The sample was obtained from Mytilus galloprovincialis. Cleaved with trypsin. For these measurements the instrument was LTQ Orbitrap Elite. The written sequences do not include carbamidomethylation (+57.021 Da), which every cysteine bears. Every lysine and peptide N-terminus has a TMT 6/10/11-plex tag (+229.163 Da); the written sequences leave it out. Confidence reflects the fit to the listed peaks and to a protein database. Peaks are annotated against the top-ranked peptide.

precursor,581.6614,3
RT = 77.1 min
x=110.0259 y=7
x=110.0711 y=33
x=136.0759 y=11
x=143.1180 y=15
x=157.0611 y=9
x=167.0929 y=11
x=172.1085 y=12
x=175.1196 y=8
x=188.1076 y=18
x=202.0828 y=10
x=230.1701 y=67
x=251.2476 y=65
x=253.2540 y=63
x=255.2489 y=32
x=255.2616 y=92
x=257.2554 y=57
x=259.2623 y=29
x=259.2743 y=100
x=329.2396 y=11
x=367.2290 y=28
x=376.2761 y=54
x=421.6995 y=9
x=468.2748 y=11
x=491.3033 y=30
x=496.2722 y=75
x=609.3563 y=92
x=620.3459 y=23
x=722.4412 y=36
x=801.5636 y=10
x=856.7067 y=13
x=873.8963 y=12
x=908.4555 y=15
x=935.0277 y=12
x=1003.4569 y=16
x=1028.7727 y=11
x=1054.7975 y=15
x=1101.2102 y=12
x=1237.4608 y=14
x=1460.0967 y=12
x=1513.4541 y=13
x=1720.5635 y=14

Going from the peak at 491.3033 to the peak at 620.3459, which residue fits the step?
Delta = 129.0426; match: glutamate (E) (residue mass 129.0426).

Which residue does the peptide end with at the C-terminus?
The residue is lysine (K).

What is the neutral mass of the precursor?
Take the m/z, subtract 1.00728, multiply what remains by 3, and you get 1741.962 Da.

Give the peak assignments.
imm(H) 110.0711
whole tag 230.1701
b1 367.2290
y1 376.2761
a2 468.2748
y2 491.3033
b2 496.2722
b3 609.3563
y3 620.3459
b4 722.4412
y6 908.4555

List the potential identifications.
HELILSNSEDK, 0.99

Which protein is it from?
Coatomer subunit alpha (MGAL_10B085042, A0A8B6EAM9), residues 263 to 273.

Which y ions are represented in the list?
y1, y2, y3 and y6.

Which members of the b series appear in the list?
b1, b2, b3 and b4.